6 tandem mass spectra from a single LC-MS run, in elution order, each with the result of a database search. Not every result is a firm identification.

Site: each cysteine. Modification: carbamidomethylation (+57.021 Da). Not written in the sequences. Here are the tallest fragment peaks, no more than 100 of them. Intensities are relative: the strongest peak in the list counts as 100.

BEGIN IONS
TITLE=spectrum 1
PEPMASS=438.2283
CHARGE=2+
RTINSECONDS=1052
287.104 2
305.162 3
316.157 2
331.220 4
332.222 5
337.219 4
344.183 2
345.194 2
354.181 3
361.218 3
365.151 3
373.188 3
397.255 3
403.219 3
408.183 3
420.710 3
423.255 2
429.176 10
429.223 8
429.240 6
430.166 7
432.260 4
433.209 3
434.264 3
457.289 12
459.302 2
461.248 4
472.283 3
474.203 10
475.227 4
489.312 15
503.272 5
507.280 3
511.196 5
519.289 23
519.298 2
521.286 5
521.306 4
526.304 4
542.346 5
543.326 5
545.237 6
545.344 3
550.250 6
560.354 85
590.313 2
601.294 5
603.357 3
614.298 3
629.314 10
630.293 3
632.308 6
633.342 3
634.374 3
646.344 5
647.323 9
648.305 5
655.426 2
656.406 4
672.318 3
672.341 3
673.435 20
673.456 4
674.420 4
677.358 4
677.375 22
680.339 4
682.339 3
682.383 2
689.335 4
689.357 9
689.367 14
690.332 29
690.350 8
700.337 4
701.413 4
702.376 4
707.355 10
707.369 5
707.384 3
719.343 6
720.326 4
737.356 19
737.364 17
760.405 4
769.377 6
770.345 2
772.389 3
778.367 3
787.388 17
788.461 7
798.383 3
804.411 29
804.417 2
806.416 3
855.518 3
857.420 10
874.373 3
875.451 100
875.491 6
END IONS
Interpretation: APGFGDRR [long shot, 30%]
Observed mass: 874.442 Da
Fragment assignments:
y2: 331.220
y4: 503.272
y6: 707.355
y6++: 354.181
y7: 804.411
b4: 373.188
b6: 545.237
y6-H2O: 689.357
y6-NH3: 690.332
y7-NH3: 787.388
a4: 345.194
precursor-H2O++: 429.223
precursor: 875.451

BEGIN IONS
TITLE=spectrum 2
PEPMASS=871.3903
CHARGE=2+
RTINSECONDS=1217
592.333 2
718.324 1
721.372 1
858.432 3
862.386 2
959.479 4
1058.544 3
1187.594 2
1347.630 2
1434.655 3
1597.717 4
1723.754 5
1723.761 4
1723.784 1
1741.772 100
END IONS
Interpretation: M(+15.99)INNHEEINHM(+15.99)ATR [toss-up, 60%]
Observed mass: 1740.766 Da
Fragment assignments:
y7: 858.432
precursor-H2O++: 862.386
precursor: 1741.772

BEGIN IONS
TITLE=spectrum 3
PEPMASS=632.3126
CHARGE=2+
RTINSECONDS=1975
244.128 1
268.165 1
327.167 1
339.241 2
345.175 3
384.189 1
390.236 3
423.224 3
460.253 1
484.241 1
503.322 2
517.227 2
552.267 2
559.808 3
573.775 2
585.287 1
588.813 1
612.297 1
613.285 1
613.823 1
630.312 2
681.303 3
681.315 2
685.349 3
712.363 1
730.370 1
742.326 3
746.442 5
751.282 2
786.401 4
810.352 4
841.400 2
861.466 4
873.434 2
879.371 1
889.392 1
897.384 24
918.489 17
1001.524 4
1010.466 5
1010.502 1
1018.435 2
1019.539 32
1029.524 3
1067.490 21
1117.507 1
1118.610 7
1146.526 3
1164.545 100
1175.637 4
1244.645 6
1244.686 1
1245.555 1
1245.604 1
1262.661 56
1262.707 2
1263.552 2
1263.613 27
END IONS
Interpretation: unknown
Observed mass: 1262.611 Da

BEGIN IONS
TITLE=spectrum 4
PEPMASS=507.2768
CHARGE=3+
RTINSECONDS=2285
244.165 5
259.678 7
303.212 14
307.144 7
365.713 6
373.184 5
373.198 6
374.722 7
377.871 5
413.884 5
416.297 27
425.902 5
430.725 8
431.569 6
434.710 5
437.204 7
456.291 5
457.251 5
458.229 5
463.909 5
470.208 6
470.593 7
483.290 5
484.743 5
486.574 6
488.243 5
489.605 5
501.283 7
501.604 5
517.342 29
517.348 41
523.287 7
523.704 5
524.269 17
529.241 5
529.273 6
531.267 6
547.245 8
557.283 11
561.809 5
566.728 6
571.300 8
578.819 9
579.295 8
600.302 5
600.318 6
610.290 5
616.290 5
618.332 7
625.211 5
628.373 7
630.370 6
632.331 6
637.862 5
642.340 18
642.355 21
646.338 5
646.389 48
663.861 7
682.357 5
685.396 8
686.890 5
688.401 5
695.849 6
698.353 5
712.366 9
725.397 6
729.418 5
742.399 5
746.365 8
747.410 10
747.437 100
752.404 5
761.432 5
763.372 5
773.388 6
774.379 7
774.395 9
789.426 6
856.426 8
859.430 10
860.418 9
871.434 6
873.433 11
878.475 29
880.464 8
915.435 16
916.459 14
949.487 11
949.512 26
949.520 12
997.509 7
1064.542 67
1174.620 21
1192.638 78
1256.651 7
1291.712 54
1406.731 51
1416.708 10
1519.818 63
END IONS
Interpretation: no reliable match
Observed mass: 1518.809 Da

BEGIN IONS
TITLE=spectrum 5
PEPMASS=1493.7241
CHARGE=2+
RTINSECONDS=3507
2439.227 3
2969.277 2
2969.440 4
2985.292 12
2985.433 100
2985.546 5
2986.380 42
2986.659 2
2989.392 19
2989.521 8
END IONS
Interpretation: GNQLVGGTFVLDMTSINATDLSGEYQQK [toss-up, 60%]
Observed mass: 2985.434 Da
Fragment assignments: -

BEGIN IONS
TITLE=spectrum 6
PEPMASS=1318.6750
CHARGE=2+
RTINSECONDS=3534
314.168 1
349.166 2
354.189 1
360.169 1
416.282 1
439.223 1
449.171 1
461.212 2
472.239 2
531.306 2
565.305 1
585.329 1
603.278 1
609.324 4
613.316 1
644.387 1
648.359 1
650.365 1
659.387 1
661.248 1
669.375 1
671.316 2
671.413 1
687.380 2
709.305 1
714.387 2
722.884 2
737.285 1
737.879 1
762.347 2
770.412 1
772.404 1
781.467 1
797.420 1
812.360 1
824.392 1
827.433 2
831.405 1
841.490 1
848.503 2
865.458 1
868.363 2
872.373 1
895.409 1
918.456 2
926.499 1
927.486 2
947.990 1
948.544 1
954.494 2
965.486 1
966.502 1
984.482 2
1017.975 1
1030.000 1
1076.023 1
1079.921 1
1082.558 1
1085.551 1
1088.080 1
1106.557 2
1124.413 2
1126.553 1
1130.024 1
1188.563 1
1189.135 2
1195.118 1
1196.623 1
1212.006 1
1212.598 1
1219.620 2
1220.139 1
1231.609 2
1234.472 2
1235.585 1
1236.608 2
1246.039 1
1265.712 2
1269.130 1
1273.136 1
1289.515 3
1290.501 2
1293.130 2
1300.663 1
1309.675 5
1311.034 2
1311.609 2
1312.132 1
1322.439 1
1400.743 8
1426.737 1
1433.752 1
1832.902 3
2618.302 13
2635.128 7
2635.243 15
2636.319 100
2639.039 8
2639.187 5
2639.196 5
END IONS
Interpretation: no confident match
Observed mass: 2635.335 Da

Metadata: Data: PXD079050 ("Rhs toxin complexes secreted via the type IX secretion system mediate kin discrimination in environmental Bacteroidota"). Taxon: Chryseobacterium nematophagum. For digestion, trypsin was used. Mass spectrometer: timsTOF HT.